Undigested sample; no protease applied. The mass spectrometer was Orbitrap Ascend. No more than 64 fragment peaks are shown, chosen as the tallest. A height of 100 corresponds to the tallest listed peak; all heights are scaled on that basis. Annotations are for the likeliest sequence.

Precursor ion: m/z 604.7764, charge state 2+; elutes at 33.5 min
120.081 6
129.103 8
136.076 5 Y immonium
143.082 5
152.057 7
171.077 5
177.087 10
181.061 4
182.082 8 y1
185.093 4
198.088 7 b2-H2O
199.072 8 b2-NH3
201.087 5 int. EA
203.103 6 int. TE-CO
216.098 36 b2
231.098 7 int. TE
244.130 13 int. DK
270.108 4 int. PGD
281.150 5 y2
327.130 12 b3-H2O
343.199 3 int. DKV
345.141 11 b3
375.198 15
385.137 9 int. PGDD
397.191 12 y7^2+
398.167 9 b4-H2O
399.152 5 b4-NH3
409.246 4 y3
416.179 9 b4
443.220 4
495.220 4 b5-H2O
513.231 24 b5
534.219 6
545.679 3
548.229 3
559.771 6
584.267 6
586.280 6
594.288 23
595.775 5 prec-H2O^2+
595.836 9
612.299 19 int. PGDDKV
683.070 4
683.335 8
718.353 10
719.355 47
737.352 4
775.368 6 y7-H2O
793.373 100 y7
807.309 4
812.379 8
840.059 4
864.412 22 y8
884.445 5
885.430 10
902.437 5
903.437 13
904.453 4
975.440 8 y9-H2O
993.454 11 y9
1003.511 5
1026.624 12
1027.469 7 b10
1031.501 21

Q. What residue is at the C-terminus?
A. Residue: tyrosine (Y).

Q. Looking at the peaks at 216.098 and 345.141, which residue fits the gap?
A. Peak-to-peak difference 129.043; matches glutamate (E), residue mass 129.043.

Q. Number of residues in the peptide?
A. The peptide has 11 residues.

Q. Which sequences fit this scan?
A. NTEAPGDDKVY (99%)

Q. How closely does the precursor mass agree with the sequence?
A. Calc. m/z 604.7751, error +2.1 ppm.

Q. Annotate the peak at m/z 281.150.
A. m/z 281.150 is identified as y2, representing the last 2 residues (VY), charge 1+.

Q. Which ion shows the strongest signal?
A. mz=793.373; ion=y7; description=the last 7 residues (PGDDKVY), charge 1+